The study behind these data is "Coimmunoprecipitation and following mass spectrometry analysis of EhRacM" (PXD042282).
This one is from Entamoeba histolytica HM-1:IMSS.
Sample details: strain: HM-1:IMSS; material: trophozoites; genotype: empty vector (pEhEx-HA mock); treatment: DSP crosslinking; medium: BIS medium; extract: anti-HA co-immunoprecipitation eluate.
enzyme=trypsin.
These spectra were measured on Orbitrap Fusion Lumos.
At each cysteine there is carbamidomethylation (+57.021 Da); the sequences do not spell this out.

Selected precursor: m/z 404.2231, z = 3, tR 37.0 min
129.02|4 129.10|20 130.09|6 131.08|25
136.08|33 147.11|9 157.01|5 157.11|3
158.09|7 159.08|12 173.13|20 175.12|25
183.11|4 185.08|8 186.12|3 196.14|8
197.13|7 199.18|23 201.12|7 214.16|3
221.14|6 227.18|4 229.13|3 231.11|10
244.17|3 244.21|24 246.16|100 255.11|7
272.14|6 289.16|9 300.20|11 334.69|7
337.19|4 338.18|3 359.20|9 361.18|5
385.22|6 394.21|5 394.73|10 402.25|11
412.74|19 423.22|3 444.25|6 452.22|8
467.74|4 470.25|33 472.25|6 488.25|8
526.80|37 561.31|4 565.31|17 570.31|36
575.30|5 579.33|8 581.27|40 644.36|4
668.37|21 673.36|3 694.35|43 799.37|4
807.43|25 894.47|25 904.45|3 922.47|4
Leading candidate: ASIDRPPIDAR
Probability correct: 99%
Modified residues: none
Theoretical neutral mass: 1209.6466 Da
Error: +0.7 ppm
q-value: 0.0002
Source protein: Uncharacterized protein (EHI_178970, C4LUW0)
Protein positions: 403-413
Order not fixed by the main ion series: P6-I8
Marked peaks: a2 = 131.08, y1-H2O = 157.11, y1-NH3 = 158.09, b2 = 159.08, internal-SI-CO = 173.13, y1 = 175.12, internal-SI-H2O = 183.11, internal-SI = 201.12, y2-NH3 = 229.13, a3 = 244.17, y2 = 246.16, internal-DR = 272.14, y6++ = 334.69, y3 = 361.18, internal-IDR = 385.22, y7++ = 412.74, internal-PPID = 423.22, y8++ = 470.25, internal-SIDR = 472.25, y9++ = 526.80, y10-H2O++ = 561.31, y10++ = 570.31, y6 = 668.37, y8-NH3 = 922.47